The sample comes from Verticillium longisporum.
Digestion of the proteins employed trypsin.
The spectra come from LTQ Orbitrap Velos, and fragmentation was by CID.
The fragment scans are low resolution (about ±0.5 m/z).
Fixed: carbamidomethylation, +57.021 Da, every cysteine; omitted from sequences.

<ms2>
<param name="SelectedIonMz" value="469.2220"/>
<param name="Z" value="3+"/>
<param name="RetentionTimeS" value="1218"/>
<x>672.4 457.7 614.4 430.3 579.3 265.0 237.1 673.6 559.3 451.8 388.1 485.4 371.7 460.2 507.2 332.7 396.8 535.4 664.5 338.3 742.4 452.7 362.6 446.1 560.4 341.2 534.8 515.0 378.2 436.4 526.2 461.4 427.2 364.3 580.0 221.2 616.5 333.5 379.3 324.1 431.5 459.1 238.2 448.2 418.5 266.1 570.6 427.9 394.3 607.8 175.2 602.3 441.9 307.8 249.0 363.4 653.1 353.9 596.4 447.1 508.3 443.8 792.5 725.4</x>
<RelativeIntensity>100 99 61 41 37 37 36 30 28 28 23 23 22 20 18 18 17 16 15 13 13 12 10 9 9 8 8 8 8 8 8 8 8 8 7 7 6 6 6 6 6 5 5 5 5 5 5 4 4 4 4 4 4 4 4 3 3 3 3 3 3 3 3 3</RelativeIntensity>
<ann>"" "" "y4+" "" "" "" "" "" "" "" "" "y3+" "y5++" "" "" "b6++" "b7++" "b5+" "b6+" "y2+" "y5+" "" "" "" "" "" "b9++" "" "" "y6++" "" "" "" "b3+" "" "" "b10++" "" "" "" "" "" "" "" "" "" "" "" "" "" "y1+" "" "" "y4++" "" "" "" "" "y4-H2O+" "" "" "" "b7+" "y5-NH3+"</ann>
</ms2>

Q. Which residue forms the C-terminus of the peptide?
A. The residue is arginine (R).

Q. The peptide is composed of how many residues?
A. 11 residues in total.

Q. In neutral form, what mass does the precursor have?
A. A neutral mass of 1404.644 Da follows from (m/z − 1.00728) × 3.

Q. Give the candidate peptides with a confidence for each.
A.
* HLIGNEQEM[Oxidation]YR - near certain, 99%

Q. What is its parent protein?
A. beta-glucosidase (BN1708_005852, A0A0G4MEI7), residues 208 to 218; the same sequence is also encoded elsewhere (other genes: 5).

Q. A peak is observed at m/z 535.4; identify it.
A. m/z: 535.4 | Ion: b5+ | Description: the first 5 residues (HLIGN), charge 1+

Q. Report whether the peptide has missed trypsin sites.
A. No missed cleavages.

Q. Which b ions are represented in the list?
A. b3, b5, b6, b7, b9 and b10.